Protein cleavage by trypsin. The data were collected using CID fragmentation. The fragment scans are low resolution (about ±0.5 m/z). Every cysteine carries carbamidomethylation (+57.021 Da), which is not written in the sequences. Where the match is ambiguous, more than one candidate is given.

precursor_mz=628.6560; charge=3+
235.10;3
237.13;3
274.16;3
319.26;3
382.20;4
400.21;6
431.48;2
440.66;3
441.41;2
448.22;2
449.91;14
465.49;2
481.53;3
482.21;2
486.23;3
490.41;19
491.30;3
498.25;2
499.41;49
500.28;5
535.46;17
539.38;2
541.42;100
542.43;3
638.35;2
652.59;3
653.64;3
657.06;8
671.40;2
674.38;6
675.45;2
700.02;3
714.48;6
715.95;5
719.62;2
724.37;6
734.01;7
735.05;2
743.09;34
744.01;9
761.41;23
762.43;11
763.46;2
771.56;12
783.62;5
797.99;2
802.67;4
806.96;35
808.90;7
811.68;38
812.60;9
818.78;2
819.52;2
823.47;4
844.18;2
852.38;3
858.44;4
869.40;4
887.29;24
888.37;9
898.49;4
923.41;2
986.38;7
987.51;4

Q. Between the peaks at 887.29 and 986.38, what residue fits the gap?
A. The match is valine (V): gap 99.09, residue mass 99.07.

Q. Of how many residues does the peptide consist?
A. It contains 17 residues.

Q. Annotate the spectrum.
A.
  319.26 y3
  448.22 y4
  674.38 y6
  761.41 y7
  898.49 y8
  449.91 y8 2+
  499.41 y9 2+
  714.48 y13 2+
  743.09 y14 2+
  811.68 y15 2+
  541.42 y15 3+
  400.21 b3
  671.40 b6
  887.29 b8
  986.38 b9
  490.41 y9-H2O 2+
  535.46 y15-H2O 3+
  382.20 b3-H2O
  235.10 a2
  675.45 y6 iso1
  762.43 y7 iso1
  888.37 b8 iso1
  987.51 b9 iso1

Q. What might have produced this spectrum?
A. YVHGDVTDVHSLLEATK, 0.99

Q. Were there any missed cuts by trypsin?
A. None present.

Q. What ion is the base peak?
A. That peak, m/z 541.42, is y15 3+: the last 15 residues (HGDVTDVHSLLEATK), charge 3+.

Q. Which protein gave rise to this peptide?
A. Dihydroflavonol 4-reductase (B9G79_17580, A0A1Z3NCR4, Bdellovibrio bacteriovorus), residues 48 to 64.